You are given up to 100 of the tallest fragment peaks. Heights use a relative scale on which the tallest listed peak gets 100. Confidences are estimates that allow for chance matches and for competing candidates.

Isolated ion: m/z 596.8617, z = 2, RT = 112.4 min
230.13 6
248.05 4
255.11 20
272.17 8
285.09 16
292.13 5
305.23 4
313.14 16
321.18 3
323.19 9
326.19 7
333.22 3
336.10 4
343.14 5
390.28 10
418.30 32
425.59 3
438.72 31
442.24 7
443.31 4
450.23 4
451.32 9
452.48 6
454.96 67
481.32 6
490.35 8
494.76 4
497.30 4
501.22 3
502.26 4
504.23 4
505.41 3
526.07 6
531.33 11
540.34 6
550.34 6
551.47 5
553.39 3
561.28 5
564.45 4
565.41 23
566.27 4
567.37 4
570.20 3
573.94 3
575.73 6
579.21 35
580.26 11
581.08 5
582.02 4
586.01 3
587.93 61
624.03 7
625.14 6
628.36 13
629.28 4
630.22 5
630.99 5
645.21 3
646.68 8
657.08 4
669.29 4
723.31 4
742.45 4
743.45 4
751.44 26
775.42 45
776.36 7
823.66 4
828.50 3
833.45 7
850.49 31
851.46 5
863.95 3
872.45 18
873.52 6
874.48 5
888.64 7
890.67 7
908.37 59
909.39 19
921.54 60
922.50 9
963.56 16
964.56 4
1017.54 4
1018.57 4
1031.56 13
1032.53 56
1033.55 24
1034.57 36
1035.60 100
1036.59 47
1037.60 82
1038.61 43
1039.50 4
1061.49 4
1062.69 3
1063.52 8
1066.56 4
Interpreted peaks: {"y2": 272.17, "y3": 343.14, "y4": 442.24, "y5": 628.36, "y6": 775.42, "b1": 418.30, "b2": 565.41, "b3": 751.44, "b4": 850.49, "b5": 921.54, "b6": 1018.57, "y2-NH3": 255.11, "y3-NH3": 326.19, "a1": 390.28, "p-H2O++": 587.93, "b2 13C": 566.27, "y5 13C": 629.28, "y6 13C": 776.36, "b4 13C": 851.46, "b5 13C": 922.50}
ID: [TMTpro]-LFWVAPR, probability 0.99
Formula: C53[13C]7H90N12[15N]2O11
Precursor error: -0.0 ppm
Cleavages seen: 6 of 6
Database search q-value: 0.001
Measured neutral mass: 1191.709 Da
Order not fixed by the main ion series: none

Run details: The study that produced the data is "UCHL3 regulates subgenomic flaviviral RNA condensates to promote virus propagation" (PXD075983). Taxon: Homo sapiens. The digestion used trypsin. Measured on Q Exactive HF (CID). Fragments were measured at unit resolution, so match them within 0.5 m/z.